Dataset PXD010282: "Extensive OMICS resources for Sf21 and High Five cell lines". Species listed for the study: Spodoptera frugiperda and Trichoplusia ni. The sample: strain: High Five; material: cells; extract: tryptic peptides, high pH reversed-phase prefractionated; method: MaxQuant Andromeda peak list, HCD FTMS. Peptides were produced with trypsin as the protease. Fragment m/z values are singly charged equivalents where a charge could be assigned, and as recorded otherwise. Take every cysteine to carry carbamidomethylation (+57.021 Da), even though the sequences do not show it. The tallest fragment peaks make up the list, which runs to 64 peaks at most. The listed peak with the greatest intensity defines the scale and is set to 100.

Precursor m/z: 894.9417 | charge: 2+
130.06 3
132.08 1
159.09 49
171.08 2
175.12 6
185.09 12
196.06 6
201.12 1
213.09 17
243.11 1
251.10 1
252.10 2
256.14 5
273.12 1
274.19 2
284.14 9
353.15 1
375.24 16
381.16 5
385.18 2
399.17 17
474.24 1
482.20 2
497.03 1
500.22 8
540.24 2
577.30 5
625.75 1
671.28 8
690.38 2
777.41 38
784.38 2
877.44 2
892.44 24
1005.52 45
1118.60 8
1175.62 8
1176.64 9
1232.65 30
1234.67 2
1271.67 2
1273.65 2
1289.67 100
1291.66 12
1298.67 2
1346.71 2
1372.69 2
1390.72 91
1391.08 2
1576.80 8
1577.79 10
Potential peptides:
- DPWTGGGILDSLSDTVR, 99%
Elemental formula: C77H121N21O28; Monoisotopic mass: 1787.8690 Da; Mass error: -0.1 ppm; Share of listed intensity explained: 88%; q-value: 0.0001; From protein: Lysosomal Pro-X carboxypeptidase (LOC113501510, A0A7E5WDH8); Species: Trichoplusia ni; Neutral mass: 1787.869 Da; Order taken from the database: D1-P2, S13-D14
Fragment annotation:
| m/z | ion |
|---|---|
| 175.12 | y1 |
| 274.19 | y2 |
| 375.24 | y3 |
| 577.30 | y5 |
| 690.38 | y6 |
| 777.41 | y7 |
| 892.44 | y8 |
| 1005.52 | y9 |
| 1118.60 | y10 |
| 1175.62 | y11 |
| 1232.65 | y12 |
| 1289.67 | y13 |
| 1390.72 | y14 |
| 1576.80 | y15 |
| 213.09 | b2 |
| 399.17 | b3 |
| 500.22 | b4 |
| 671.28 | b7 |
| 1271.67 | y13-H2O |
| 381.16 | b3-H2O |
| 482.20 | b4-H2O |
| 185.09 | a2 |
| 201.12 | int(SL) |
| 256.14 | int(PW-CO) |
| 273.12 | int(TGGG) |
| 284.14 | int(PW) |
| 159.09 | W immonium |